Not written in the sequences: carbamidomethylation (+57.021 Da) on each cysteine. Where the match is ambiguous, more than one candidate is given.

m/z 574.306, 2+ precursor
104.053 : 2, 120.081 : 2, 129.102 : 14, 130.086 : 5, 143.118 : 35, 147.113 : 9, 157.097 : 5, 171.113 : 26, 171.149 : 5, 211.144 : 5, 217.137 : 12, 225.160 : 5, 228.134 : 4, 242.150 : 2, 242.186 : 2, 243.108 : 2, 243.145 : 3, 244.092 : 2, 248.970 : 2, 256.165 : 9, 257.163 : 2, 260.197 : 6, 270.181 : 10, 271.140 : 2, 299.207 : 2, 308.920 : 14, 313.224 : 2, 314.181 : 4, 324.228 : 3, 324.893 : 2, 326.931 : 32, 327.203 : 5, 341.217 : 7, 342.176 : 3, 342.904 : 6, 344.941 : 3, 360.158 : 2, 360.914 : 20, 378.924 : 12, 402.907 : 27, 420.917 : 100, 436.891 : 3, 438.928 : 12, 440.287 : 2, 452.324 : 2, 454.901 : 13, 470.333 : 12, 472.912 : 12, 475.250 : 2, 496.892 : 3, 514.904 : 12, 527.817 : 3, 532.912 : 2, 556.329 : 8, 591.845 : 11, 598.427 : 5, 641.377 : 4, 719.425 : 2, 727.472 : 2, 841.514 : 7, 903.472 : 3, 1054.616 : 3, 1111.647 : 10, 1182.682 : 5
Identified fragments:
mz,ion
147.113,y1
475.250,y4
903.472,y8
360.158,b3
129.102,y1-H2O
130.086,y1-NH3
257.163,y2-H2O
217.137,a2
104.053,immonium M
Ranked matches:
1. MIDVTIAEQK (90%)
Mods: none
Molecular formula: C49H86N12O17S
Calculated monoisotopic mass: 1146.5955 Da
Matched intensity: 9%
Bonds covered: 4 of 9
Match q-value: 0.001
Protein match: Uncharacterized protein (H312_00433, A0A059F5D5)
Protein positions: 265-274
Species: Anncaliia algerae
Measured neutral mass: 1146.597 Da

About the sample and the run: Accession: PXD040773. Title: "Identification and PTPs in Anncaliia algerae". The sample comes from Anncaliia algerae. Spores germinated 2 h at 20 °C; polar tubes sonicated and purified by centrifugation; proteins extracted (total SDS/DTT, SDS, or sequential SDS then DTT), trypsin digested; nano-LC C18, Q Exactive HF-X, data-dependent acquisition, Mascot search. Recorded for this sample: material: purified polar tubes from germinated spores; extract: 2.5% SDS extract. The protease here was trypsin. Peptides were fragmented with HCD.